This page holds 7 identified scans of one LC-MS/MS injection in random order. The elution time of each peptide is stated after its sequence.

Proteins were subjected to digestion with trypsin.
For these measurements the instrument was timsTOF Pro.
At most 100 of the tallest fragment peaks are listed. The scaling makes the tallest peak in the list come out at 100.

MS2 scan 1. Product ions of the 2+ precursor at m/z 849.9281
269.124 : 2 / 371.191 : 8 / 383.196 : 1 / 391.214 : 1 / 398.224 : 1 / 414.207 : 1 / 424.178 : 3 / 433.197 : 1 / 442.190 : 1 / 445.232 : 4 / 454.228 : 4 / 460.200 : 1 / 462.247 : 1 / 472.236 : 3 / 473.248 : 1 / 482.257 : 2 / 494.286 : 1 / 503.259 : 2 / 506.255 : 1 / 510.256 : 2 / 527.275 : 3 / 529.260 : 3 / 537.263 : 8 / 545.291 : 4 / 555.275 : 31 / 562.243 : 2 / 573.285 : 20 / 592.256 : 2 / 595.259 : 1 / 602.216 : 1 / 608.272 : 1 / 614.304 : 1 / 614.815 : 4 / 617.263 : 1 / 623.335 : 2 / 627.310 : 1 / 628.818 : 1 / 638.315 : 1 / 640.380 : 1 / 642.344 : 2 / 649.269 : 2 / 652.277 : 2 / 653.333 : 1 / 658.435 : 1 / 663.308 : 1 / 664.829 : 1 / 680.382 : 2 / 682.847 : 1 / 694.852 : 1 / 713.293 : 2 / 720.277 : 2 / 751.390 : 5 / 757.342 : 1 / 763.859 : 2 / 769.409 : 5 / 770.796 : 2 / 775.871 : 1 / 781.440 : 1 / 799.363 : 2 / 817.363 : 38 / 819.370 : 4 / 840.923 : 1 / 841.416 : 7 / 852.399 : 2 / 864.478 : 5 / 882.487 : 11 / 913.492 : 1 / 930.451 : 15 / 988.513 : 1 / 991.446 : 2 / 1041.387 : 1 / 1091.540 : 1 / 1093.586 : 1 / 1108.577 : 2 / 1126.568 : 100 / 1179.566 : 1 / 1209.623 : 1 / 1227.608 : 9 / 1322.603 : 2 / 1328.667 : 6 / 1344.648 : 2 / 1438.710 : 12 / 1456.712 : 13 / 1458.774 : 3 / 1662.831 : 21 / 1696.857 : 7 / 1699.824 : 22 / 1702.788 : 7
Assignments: 433.197: y3 +EER, 562.243: y4 +E, 649.269: y5 +S, 817.363: y7 +PA, 930.451: y8 +L, 1126.568: y10 +PV, 1227.608: y11 +T, 614.304: y11²⁺, 1328.667: y12 +T, 664.829: y12²⁺, 1456.712: y13 +Q, 371.191: b3 +IEQ, 472.236: b4 +T, 573.285: b5 +T, 769.409: b7 +PV, 882.487: b8 +L, 799.363: y7-H2O, 506.255: y9-H2O²⁺, 1108.577: y10-H2O, 1209.623: y11-H2O, 1438.710: y13-H2O, 454.228: b4-H2O, 555.275: b5-H2O, 751.390: b7-H2O, 864.478: b8-H2O, 545.291: a5, 840.923: p-H2O²⁺, 841.416: p-NH3²⁺, 460.200: internal EQTT
Possible peptides: {"IEQTTPVLPASEEER": "secure, 99%"}
Recorded at 14.7 min

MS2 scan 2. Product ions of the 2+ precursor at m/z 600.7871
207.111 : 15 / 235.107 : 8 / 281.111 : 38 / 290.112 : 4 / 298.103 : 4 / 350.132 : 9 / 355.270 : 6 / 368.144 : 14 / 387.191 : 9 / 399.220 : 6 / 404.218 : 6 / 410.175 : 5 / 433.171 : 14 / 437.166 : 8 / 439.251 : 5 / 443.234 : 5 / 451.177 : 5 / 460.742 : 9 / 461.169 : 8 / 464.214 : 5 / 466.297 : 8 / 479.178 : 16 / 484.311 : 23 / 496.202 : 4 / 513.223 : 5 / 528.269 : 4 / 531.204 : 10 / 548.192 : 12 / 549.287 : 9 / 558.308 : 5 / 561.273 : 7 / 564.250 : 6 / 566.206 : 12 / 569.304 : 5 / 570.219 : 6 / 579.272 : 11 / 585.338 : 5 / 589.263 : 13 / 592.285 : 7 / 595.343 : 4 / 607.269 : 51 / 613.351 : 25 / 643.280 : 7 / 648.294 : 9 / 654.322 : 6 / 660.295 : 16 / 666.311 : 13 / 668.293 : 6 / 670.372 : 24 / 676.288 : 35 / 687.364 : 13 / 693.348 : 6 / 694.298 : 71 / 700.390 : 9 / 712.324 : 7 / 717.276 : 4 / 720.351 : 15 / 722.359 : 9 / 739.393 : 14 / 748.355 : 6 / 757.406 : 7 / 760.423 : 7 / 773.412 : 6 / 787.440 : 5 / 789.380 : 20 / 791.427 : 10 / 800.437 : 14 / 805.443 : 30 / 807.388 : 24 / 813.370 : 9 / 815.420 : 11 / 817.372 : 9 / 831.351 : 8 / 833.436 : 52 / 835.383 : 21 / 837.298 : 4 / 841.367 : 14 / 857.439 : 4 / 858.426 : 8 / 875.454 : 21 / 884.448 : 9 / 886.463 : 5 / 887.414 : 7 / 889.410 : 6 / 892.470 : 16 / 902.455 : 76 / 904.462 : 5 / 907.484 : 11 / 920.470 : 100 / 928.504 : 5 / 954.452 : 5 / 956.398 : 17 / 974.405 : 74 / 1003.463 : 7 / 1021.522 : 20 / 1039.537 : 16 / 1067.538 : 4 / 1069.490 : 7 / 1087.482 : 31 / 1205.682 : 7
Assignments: 281.111: y2 +FD, 368.144: y3 +S, 531.204: y4 +Y, 717.276: y6 +EG, 974.405: y8 +KE, 1087.482: y9 +L, 355.270: b3 +LLK, 484.311: b4 +E, 613.351: b5 +E, 670.372: b6 +G, 833.436: b7 +Y, 920.470: b8 +S, 460.742: b8²⁺, 1067.538: b9 +F, 350.132: y3-H2O, 570.219: y5-H2O, 956.398: y8-H2O, 1069.490: y9-H2O, 466.297: b4-H2O, 595.343: b5-H2O, 815.420: b7-H2O, 902.455: b8-H2O, 805.443: a7, 892.470: a8, 1039.537: a9, 592.285: p-NH3²⁺, 437.166: internal EGYS, 479.178: internal EEGY
Possible peptides: {"LLKEEGYSFD": "secure, 99%"}
Recorded at 16.6 min

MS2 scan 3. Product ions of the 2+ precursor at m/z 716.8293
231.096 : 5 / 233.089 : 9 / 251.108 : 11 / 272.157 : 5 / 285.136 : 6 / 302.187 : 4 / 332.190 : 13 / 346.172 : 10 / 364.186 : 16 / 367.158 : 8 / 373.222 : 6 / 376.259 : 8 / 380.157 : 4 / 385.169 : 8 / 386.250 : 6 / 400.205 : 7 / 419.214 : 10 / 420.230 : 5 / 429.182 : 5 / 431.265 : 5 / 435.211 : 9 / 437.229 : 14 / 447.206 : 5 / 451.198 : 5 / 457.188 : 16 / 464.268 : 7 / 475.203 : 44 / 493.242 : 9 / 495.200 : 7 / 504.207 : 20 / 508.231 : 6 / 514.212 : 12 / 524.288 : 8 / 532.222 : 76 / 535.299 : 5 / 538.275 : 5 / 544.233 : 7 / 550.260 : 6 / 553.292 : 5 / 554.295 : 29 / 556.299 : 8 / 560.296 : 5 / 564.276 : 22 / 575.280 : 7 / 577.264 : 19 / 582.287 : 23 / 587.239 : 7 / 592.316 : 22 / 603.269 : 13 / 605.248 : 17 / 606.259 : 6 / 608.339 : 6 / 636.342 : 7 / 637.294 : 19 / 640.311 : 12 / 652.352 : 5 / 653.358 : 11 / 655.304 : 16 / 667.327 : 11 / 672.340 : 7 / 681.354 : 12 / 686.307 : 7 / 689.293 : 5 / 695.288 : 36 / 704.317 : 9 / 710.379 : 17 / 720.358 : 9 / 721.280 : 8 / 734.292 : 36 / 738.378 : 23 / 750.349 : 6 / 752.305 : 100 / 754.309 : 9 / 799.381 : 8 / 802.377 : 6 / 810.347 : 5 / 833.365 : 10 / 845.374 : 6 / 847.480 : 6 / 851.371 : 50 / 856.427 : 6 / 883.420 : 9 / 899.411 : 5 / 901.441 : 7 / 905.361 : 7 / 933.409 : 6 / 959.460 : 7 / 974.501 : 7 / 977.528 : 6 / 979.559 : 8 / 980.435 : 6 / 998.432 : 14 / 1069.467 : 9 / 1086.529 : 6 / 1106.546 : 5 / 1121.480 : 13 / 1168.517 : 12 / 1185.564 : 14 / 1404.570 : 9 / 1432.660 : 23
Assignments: 475.203: y4, 532.222: y5 +G, 695.288: y6 +Y, 752.305: y7 +G, 851.371: y8 +V, 998.432: y9 +F, 1069.467: y10 +A, 364.186: b3 +YSL, 582.287: b5 +AF, 681.354: b6 +V, 738.378: b7 +G, 901.441: b8 +Y, 231.096: y2-H2O, 457.188: y4-H2O, 514.212: y5-H2O, 734.292: y7-H2O, 833.365: y8-H2O, 980.435: y9-H2O, 233.089: b2-H2O, 346.172: b3-H2O, 564.276: b5-H2O, 720.358: b7-H2O, 883.420: b8-H2O, 554.295: a5, 653.358: a6, 710.379: a7, 1432.660: p, 272.157: internal SLA, 385.169: internal GPET, 431.265: internal LAFV
Possible peptides: {"YSLAFVGYGPETE": "secure, 99%"}
Recorded at 24.1 min

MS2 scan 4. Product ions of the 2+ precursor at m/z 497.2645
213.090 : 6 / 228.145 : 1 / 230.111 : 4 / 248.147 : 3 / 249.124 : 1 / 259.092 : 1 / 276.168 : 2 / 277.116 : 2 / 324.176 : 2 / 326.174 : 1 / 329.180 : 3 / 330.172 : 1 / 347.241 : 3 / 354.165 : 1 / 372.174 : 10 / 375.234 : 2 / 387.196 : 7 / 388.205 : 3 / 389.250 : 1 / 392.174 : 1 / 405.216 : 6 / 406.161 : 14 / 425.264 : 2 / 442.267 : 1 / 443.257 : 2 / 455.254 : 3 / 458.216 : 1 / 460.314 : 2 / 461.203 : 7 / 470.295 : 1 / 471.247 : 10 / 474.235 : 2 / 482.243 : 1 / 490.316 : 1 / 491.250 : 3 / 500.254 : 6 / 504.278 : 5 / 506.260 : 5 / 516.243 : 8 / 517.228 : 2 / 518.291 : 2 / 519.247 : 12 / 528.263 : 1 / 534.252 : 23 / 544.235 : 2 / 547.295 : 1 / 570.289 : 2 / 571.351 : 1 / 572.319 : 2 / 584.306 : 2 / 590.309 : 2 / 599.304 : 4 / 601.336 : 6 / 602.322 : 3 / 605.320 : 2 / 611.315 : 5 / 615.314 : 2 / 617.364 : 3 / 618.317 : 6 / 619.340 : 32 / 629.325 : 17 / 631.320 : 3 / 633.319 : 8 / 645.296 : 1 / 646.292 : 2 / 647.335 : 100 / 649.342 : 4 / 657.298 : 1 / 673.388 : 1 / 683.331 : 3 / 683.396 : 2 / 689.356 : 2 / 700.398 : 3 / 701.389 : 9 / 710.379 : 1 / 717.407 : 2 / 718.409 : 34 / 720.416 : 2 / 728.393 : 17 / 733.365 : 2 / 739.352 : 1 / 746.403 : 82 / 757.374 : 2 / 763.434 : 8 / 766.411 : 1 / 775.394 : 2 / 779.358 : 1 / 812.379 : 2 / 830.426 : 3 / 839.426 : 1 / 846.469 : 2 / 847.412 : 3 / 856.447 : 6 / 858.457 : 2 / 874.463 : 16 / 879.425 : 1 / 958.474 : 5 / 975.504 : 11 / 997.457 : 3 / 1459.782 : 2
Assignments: 276.168: b2 +KF, 405.216: b3 +E, 534.252: b4 +E, 647.335: b5 +L, 324.176: b5²⁺, 746.403: b6 +V, 874.463: b7 +Q, 230.111: y2-H2O, 329.180: y3-H2O, 442.267: y4-H2O, 847.412: y7-H2O, 387.196: b3-H2O, 516.243: b4-H2O, 517.228: b4-NH3, 629.325: b5-H2O, 728.393: b6-H2O, 856.447: b7-H2O, 506.260: a4, 619.340: a5, 718.409: a6, 846.469: a7, 249.124: internal FE-CO, 259.092: internal EE, 277.116: internal FE, 354.165: internal EEL-H2O, 372.174: internal EEL, 406.161: internal FEE
Possible peptides: {"KFEELVQT": "secure, 98%"}
Recorded at 14.5 min

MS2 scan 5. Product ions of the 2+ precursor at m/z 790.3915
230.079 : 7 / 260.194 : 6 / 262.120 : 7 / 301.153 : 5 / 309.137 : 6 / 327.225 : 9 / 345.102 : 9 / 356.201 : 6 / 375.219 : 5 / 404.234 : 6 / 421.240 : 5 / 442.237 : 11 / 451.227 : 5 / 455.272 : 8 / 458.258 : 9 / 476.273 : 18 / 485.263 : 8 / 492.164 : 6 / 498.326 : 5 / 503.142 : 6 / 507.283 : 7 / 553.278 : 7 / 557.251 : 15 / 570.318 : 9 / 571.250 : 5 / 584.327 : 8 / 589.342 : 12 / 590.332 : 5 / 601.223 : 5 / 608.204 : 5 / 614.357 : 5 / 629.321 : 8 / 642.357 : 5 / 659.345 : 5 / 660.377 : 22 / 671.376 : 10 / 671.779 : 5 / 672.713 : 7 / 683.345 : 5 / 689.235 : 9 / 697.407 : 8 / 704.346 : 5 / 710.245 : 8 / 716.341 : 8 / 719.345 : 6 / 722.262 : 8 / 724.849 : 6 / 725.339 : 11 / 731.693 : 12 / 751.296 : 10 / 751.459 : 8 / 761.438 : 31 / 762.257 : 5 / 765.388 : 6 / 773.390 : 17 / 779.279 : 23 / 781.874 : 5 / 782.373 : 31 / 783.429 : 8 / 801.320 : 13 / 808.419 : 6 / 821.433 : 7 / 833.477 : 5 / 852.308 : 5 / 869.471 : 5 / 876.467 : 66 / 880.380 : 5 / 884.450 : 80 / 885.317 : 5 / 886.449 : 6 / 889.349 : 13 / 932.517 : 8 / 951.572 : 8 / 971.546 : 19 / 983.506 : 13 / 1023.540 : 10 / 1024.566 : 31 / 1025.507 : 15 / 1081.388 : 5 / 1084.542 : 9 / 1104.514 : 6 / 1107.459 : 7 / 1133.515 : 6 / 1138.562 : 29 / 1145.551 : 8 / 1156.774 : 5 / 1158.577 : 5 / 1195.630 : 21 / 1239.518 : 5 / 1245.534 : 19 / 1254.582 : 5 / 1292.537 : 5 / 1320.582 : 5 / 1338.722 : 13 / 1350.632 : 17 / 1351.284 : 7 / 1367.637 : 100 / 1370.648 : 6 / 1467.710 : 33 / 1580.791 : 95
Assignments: 260.194: y2 +LK, 375.219: y3 +D, 476.273: y4 +T, 761.438: y7 +TAL, 876.467: y8 +D, 1023.540: y9 +F, 1138.562: y10 +D, 1367.637: y12 +ND, 442.237: b4, 557.251: b5 +D, 1104.514: b10, 1320.582: b12 +TD, 458.258: y4-H2O, 1350.632: y12-NH3, 724.849: y13-H2O²⁺, 725.339: y13-NH3²⁺, 781.874: p-NH3²⁺, 345.102: internal NDD
Possible peptides: {"IVNDDFDTALTDLK": "secure, 99%"}
Recorded at 22.1 min

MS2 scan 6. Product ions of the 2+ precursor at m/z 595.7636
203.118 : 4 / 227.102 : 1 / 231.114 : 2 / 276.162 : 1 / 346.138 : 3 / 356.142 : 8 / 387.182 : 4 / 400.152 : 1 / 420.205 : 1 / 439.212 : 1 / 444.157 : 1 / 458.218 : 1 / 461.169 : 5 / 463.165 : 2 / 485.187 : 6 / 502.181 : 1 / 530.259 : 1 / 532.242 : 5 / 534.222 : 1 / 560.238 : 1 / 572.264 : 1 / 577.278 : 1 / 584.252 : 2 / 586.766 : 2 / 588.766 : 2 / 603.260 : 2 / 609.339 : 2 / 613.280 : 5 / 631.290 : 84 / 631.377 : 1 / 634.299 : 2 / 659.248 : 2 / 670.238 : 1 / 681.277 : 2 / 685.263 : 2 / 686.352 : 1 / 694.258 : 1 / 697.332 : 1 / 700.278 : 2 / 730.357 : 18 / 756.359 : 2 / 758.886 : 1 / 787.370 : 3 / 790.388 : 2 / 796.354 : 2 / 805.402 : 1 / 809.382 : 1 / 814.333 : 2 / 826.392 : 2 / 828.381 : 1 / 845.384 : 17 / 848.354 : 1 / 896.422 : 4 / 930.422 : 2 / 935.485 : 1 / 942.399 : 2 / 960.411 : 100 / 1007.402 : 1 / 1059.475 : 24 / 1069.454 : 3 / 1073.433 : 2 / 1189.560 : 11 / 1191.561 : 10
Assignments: 631.290: y5, 730.357: y6 +V, 845.384: y7 +D, 960.411: y8 +D, 1059.475: y9 +V, 231.114: b2 +MV, 346.138: b3 +D, 461.169: b4 +D, 560.238: b5 +V, 387.182: y3-H2O, 613.280: y5-H2O, 942.399: y8-H2O, 203.118: a2, 532.242: a5, 586.766: p-H2O²⁺, 227.102: internal PE, 356.142: internal PEE, 485.187: internal PEEE
Possible peptides: {"MVDDVPEEEK": "secure, 99%"}
Recorded at 10.9 min

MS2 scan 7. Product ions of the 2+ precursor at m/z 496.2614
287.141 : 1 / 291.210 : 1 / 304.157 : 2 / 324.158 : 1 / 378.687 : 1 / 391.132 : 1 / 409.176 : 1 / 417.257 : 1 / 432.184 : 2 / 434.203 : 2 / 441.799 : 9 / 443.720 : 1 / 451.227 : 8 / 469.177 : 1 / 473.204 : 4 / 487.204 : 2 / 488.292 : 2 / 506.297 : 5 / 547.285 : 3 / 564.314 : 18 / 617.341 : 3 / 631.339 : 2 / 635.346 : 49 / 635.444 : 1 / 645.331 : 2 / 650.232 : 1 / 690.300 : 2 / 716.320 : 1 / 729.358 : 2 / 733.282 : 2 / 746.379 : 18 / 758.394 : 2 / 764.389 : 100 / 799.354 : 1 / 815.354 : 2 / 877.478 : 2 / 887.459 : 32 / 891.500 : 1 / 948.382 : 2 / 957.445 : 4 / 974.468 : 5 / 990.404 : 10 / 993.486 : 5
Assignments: 304.157: y2 +RE, 451.227: y3 +F, 564.314: y4 +L, 635.346: y5 +A, 764.389: y6 +E, 877.478: y7 +I, 434.203: y3-NH3, 547.285: y4-NH3, 617.341: y5-H2O, 746.379: y6-H2O, 417.257: internal LFR, 488.292: internal ALFR
Possible peptides: {"NIEALFRE": "secure, 99%"}
Recorded at 19.6 min